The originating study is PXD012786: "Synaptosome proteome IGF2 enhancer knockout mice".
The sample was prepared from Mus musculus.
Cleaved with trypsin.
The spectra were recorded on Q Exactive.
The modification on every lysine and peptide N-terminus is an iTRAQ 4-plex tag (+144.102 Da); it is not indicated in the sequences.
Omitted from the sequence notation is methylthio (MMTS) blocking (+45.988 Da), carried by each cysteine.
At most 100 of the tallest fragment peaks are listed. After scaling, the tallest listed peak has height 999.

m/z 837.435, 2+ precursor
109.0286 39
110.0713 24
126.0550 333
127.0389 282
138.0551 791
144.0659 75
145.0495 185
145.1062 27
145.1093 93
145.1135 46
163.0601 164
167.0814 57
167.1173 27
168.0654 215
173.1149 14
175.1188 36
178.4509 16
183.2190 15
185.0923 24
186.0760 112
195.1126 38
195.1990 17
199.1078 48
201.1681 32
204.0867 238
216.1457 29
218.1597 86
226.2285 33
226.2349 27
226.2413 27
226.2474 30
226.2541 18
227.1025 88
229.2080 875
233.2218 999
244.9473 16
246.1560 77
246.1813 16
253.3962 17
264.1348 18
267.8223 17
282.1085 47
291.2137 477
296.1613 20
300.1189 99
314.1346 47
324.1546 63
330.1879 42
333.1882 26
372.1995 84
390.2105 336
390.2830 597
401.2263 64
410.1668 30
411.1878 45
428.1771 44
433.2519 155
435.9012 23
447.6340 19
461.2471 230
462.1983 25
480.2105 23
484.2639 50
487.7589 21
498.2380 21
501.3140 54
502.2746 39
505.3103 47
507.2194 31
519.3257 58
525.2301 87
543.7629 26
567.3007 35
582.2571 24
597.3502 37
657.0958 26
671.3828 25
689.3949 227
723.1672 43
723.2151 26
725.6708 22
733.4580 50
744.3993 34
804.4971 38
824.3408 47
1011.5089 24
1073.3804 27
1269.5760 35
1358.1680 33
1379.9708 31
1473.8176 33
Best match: TSGAPPESNPSDVK (prob. 0.99)
Mods: only the fixed ones; Molecular formula: C65[13C]6H116N18[15N]2O26; Matched intensity: 32%; Backbone bonds with an ion: 8 of 13; From protein: Neurofascin (Nfasc, Q810U3); Species: Mus musculus; Neutral mass: 1672.855 Da
Peak annotations: intact tag 145.1093, a1 218.1597, b1 246.1560, internal PSD-H2O 282.1085, y1 291.2137, internal PSD 300.1189, internal PES 314.1346, internal PPE 324.1546, b2 333.1882, b3-H2O 372.1995, b3 390.2105, y2 390.2830, internal PPES 411.1878, internal PESN 428.1771, a4 433.2519, b4 461.2471, y3 505.3103, internal PPESN 525.2301, y5-H2O 671.3828, y5 689.3949